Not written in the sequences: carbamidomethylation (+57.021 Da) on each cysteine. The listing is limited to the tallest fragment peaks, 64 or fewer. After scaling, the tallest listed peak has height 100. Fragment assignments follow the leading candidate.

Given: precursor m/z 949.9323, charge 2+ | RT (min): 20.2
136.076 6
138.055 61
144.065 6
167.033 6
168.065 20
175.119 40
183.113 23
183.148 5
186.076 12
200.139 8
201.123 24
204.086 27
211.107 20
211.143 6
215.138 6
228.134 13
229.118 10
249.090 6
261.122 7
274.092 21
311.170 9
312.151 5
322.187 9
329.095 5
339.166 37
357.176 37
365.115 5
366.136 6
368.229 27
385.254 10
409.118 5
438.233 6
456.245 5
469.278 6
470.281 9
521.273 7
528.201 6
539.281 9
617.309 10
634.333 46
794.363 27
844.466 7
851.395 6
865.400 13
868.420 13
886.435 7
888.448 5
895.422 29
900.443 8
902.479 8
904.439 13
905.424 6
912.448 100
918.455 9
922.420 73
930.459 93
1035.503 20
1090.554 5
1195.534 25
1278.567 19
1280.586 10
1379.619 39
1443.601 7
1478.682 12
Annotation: y1 +R at 175.12, y2 +F at 322.19, y5 +PSQ at 634.33, y6 +C at 794.36, y7 +A at 865.40, y8 +G at 922.42, y9 +I at 1035.50, y10 +C at 1195.53, b2 +EV at 229.12, b3 +Q at 357.18, b4 +V at 456.25, y5-NH3 at 617.31, y11-CH4SO at 1278.57, y12-CH4SO at 1379.62, y13-CH4SO at 1478.68, b2-H2O at 211.11, b3-H2O at 339.17, b4-H2O at 438.23, b5-H2O at 539.28, a2 at 201.12, internal TM[Oxidation]C at 409.12
Hits:
1) EVQVTM[Oxidation]CIGACPSQFR (prob. 99%)
PTMs: oxidation on M6
Calculated mass: 1897.8485 Da
Precursor mass error: +0.8 ppm
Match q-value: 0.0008
Taxon: Homo sapiens
Residues whose order the peaks leave open: E1-V2, T5-M6, P12-Q14

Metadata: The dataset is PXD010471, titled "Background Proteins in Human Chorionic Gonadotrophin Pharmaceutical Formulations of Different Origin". The sample was obtained from Homo sapiens. Digestion protease: trypsin. Fragmentation was carried out by HCD, with Q Exactive as the instrument.